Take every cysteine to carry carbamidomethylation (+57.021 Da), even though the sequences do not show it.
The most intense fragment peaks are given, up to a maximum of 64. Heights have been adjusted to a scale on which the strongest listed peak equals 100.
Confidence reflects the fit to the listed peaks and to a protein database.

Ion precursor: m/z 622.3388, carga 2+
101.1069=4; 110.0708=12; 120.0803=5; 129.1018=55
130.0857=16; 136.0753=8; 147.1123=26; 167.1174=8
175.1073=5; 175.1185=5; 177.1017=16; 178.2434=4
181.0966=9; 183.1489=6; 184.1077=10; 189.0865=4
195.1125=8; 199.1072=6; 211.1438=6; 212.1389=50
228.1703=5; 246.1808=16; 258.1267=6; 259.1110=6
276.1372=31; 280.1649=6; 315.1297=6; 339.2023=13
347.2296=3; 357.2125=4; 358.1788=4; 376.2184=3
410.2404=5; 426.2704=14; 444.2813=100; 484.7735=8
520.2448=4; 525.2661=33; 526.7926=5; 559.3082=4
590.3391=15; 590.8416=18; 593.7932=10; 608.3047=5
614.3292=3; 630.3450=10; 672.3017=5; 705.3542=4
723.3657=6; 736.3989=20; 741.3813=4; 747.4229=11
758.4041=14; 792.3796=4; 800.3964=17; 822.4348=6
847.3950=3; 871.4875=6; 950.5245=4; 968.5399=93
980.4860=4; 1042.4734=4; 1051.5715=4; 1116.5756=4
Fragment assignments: [(147.1123, "y1"), (246.1808, "y2"), (347.2296, "y3"), (444.2813, "y4"), (559.3082, "y5"), (630.3450, "y6"), (758.4041, "y7"), (871.4875, "y8"), (968.5399, "y9"), (484.7735, "y9^2+"), (276.1372, "b2"), (614.3292, "b5"), (800.3964, "b7"), (129.1018, "y1-H2O"), (130.0857, "y1-NH3"), (228.1703, "y2-H2O"), (426.2704, "y4-H2O"), (741.3813, "y7-NH3"), (950.5245, "y9-H2O"), (1051.5715, "y10-CH4SO"), (212.1389, "b2-CH4SO"), (258.1267, "b2-H2O"), (259.1110, "b2-NH3"), (736.3989, "b7-CH4SO"), (980.4860, "b9-H2O"), (101.1069, "a1"), (590.3391, "parent-CH4SO^2+"), (181.0966, "int(PT-H2O)"), (183.1489, "int(PL-CO)"), (199.1072, "int(PT)"), (211.1438, "int(PL)"), (315.1297, "int(QAD)"), (339.2023, "int(PLQ)"), (358.1788, "int(M[+15.9949]PL)"), (410.2404, "int(PLQA)"), (525.2661, "int(PLQAD)"), (590.8416, "parent-CH4SO^2+ M+1")]
Putative peptide: KM[+15.9949]PLQADPTVK
Posterior probability: 99%
Modified residues: oxidation on M2; Molecular formula: C54H94N14O17S; Calculated mass: 1242.6642 Da; Matched intensity: 80%; Bond coverage: 9 of 10; Protein: Endolytic murein transglycosylase (mltG, A0A0S3UHB3); Location: 241-251; Species: Prevotella intermedia; Observed mass: 1242.663 Da; Order not shown by the fragments: K1-M2

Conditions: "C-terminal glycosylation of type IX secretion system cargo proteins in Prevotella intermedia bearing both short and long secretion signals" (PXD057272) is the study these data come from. Biological source: Prevotella intermedia ATCC 25611 = DSM 20706. Sample conditions: strain: ATCC 25611; medium: brain-heart infusion and tryptic soy broth with hemin, vitamin K and cysteine; time: 24 h growth. The enzyme used for digestion was trypsin. The mass spectrometer used for acquisition was Orbitrap Fusion Lumos.